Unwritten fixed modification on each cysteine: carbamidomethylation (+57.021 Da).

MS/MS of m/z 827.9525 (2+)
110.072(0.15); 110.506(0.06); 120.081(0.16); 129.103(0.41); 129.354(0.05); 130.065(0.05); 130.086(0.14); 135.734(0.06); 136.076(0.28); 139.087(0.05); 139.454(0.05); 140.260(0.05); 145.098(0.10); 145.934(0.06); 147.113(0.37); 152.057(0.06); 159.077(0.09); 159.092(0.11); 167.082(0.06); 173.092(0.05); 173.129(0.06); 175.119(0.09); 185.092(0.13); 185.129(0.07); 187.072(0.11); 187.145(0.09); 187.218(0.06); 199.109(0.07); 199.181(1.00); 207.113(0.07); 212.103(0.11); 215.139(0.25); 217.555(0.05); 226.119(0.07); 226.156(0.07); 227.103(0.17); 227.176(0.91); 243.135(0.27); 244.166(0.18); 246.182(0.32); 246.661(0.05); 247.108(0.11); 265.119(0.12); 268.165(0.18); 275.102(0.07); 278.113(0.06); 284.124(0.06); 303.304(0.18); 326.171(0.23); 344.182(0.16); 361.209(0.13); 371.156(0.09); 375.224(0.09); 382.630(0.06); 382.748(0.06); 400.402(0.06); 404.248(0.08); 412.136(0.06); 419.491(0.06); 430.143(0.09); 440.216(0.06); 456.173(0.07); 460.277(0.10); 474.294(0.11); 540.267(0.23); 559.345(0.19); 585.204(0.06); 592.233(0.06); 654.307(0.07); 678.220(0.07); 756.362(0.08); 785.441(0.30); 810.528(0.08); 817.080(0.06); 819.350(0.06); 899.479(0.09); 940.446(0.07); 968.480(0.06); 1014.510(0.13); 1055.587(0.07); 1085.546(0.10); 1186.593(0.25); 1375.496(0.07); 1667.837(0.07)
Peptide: LLLETADNPEVVDVK - very high, 99%
Formula: C73H123N17O26
Monoisotopic mass: 1653.8825 Da
Precursor mass error: +4.8 ppm
Share of listed intensity explained: 47%
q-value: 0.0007
Protein match: Serine/threonine-protein phosphatase 6 regulatory ankyrin repeat subunit B (Ankrd44, B2RXR6)
Protein positions: 652-666
Organism: Mus musculus
Neutral mass: 1653.890 Da
Annotated peaks: y1-18 at 129.103, y1-17 at 130.086, y1 at 147.113, a2 at 199.181, b2 at 227.176, y2 at 246.182, internal PEV at 326.171, y3-17 at 344.182, y3 at 361.209, internal NPEV at 440.216, internal DNPE at 456.173, y4 at 460.277, internal PEVVD at 540.267, y5 at 559.345, y7 at 785.441, y8 at 899.479, y9 at 1014.510, y10 at 1085.546, y11 at 1186.593

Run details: The sample is from Mus musculus. Recorded for this sample: strain: C57BL/6J; material: isolated lung alveolar type 2 cells; genotype: Sftpc I73T knock-in with Emc3 deletion in AT2 cells (I73T/CreERT;Emc3 flox/flox). Cleaved with trypsin. Peptides were fragmented with HCD and the spectra were recorded on Q Exactive HF.